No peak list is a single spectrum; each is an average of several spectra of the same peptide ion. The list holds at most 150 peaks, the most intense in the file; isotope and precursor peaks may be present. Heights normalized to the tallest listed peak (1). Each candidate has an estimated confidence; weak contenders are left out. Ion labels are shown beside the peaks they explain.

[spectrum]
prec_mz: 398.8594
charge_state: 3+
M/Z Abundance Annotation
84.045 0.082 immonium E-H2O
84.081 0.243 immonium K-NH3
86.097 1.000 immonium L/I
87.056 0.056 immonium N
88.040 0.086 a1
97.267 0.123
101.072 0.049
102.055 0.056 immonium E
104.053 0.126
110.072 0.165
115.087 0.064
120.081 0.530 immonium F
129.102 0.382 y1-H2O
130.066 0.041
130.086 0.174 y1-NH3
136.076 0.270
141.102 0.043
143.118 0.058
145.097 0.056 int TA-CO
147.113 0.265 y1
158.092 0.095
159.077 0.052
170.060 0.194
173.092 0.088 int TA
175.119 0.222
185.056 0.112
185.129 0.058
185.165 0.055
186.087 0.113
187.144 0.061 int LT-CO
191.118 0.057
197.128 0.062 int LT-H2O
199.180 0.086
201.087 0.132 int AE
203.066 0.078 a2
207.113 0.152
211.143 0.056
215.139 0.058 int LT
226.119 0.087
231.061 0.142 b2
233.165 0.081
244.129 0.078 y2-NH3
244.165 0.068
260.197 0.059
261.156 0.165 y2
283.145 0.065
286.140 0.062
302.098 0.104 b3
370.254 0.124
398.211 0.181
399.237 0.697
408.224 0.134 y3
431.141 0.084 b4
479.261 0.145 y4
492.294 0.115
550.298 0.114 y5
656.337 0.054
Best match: DDAELTAAFNK (confidence 99%)
Calculated mass: 1193.5564 Da
Share of listed intensity explained: 54%
Bonds covered: 8 of 10
Species: Escherichia coli

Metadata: Sample source (organism): Escherichia coli. Ions fragmented via HCD.